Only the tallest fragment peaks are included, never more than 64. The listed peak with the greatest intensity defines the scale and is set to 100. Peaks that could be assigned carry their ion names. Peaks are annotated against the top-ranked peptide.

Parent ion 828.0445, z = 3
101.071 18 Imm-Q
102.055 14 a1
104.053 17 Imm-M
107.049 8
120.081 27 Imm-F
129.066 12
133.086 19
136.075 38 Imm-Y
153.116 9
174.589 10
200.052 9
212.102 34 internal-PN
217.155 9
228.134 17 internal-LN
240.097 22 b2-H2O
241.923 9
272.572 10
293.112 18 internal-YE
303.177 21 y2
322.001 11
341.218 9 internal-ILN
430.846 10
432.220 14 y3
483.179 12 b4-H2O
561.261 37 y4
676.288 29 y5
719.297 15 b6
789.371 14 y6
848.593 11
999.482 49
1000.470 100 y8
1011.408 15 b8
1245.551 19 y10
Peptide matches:
  EQQN[+0.9840]AFYEILNMPNLN[+0.9840]EEQR (confidence 65%)
  EQQ[+0.9840]NAFYEILNMPNLN[+0.9840]EEQR (confidence 25%)
Protein: Immunoglobulin G-binding protein A (spa, P38507)

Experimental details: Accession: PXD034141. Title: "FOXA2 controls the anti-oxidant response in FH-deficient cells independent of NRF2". Organism(s): Mus musculus. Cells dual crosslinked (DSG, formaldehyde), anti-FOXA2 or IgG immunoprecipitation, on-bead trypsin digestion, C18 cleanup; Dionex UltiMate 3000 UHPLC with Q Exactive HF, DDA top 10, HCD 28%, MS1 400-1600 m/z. Sample conditions: strain: Fh1fl/fl cell line; material: cells; genotype: wild type (Fh1 floxed); time: 48 hours culture; extract: RIME immunoprecipitation, on-bead tryptic digest. Digested with trypsin. Precursors were fragmented using HCD; instrument: Q Exactive HF.